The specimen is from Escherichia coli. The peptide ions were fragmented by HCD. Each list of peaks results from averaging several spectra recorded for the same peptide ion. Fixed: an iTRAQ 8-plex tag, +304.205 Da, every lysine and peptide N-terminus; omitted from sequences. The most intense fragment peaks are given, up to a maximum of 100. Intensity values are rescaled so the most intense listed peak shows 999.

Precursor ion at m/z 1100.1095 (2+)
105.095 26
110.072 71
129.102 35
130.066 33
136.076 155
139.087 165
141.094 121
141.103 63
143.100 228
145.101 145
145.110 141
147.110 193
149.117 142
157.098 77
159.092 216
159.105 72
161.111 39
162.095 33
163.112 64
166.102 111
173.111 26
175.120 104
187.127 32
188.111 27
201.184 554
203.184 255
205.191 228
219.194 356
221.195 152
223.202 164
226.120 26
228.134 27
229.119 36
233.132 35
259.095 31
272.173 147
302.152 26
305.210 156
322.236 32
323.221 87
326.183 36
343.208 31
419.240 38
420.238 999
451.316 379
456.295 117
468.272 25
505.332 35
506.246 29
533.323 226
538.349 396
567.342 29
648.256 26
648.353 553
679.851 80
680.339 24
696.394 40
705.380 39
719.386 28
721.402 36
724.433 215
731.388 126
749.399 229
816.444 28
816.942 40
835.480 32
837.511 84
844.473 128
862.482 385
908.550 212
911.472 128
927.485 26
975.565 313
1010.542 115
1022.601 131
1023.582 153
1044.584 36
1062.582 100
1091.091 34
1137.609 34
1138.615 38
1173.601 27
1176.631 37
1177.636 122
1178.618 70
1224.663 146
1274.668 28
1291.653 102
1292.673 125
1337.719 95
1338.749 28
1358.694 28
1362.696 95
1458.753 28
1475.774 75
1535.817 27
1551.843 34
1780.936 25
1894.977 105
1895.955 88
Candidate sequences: {"DIDTLISN(+0.98)NALWSK": "50%", "DIDTLISNN(+0.98)ALWSK": "50%"}
Peak labels under the best match:
| m/z | ion |
|---|---|
| 159.092 | imm W |
| 229.119 | internal ID |
| 305.210 | cleaved tag |
| 420.238 | b(1) |
| 451.316 | y(1) |
| 505.332 | a(2) |
| 533.323 | b(2) |
| 538.349 | y(2) |
| 648.353 | b(3) |
| 721.402 | a(4) |
| 724.433 | y(3) |
| 731.388 | b(4)-H2O |
| 749.399 | b(4) |
| 837.511 | y(4) |
| 844.473 | b(5)-H2O |
| 862.482 | b(5) |
| 908.550 | y(5) |
| 975.565 | b(6) |
| 1022.601 | y(6) |
| 1044.584 | b(7)-H2O |
| 1062.582 | b(7) |
| 1091.091 | parent-H2O++ |
| 1137.609 | y(7) |
| 1138.615 | y(7) iso1 |
| 1177.636 | b(8) |
| 1224.663 | y(8) |
| 1274.668 | b(9)-NH3 |
| 1291.653 | b(9) |
| 1292.673 | b(9) iso1 |
| 1337.719 | y(9) |
| 1362.696 | b(10) |
| 1458.753 | b(11)-NH3 |
| 1475.774 | b(11) |
| 1551.843 | y(11) |